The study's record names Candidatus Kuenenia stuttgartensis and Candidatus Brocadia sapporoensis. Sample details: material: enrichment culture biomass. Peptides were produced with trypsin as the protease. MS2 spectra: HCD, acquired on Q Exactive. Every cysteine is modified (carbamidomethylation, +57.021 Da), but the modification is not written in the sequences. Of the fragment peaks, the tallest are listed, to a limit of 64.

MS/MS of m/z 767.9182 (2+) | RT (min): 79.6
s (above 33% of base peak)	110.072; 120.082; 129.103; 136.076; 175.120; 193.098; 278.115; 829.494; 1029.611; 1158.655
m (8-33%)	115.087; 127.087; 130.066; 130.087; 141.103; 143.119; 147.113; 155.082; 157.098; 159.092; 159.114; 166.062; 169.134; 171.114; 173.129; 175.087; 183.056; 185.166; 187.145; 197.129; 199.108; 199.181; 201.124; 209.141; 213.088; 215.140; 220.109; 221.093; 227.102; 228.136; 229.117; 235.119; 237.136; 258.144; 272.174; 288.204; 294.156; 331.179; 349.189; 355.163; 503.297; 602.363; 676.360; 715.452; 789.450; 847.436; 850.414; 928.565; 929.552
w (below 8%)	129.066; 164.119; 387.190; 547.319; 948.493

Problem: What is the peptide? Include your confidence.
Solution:
1. GYGVETVNLVTNLR - 0.99

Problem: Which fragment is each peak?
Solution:
y1 175.120
y2 288.204
y4 503.297
y5 602.363
y6 715.452
y7 829.494
y8 928.565
y9 1029.611
y10 1158.655
b2 221.093
b3 278.115
a2 193.098
internal GVET 387.190
imm(Y) 136.076

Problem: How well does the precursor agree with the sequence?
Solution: We calculate m/z 767.9148, so the error is +4.4 ppm.

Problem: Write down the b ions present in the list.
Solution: b2 and b3.